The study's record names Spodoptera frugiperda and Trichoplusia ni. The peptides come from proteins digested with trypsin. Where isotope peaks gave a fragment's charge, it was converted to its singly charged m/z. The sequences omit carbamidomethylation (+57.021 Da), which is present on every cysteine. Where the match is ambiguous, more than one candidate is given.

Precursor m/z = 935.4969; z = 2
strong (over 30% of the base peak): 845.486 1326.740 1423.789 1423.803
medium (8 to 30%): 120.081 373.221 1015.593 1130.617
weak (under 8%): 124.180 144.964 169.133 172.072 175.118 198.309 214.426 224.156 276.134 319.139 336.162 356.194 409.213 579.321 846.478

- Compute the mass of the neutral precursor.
  1868.979 Da. Working: subtract the proton mass 1.00728 from the m/z, then multiply by 2.

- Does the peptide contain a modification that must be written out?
  No reportable modification.

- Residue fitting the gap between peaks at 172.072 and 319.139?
  The difference is 147.067, which corresponds to phenylalanine (F), residue mass 147.068.

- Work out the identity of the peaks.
  175.118 -> y1 +R | 373.221 -> y3 +PT | 845.486 -> y7 | 1015.593 -> y9 +GL | 1130.617 -> y10 +D | 1326.740 -> y12 +PV | 1423.789 -> y13 +P | 172.072 -> b2 +GN | 319.139 -> b3 +F | 356.194 -> y3-NH3 | 276.134 -> internal FQ | 120.081 -> Imm-F

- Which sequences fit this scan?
  GNFQPPVDGLPVYIPTR [confident]

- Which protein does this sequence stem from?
  Serine/arginine repetitive matrix protein 1-like (LOC113499216, A0A7E5W4H0, Trichoplusia ni), residues 412 to 428.

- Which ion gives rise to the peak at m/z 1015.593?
  The annotation at m/z 1015.593 is y9, which stands for the last 9 residues (GLPVYIPTR), charge 1+.

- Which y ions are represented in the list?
  y1, y3, y7, y9, y10, y12 and y13.

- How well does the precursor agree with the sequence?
  By calculation the m/z is 935.4965, which means an error of +0.4 ppm.